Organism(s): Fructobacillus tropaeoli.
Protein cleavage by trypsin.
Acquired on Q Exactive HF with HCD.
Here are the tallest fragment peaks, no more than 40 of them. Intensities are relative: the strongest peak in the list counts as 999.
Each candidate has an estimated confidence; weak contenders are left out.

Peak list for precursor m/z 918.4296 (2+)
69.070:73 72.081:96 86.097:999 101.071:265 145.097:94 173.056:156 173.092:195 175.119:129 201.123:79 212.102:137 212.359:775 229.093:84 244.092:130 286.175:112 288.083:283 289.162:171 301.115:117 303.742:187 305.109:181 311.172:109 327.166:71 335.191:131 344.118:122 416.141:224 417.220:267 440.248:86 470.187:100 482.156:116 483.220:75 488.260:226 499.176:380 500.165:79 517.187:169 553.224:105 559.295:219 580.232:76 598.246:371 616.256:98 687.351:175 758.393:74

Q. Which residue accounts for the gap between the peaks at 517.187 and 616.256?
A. Gap of 99.069 observed, consistent with residue mass 99.068 for valine (V).

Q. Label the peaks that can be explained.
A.
ion	m/z
immonium L/I	86.097
b5-H2O	499.176
b6-H2O	598.246
b3	288.083
y3	417.220
immonium Q	101.071
y4	488.260
b4	416.141
y5	559.295
y6	687.351
y2	289.162
b5	517.187
b2	173.056
internal DQ	244.092
y1	175.119
internal GDQ	301.115
b6	616.256
immonium V	72.081
internal TV	201.123
b5-NH3	500.165
y7	758.393

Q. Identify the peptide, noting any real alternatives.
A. DGDQTVLADYAQAAQNR
Estimated confidence: high, 99%
Lower-ranked matches: n/a

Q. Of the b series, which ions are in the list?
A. b2, b3, b4, b5 and b6.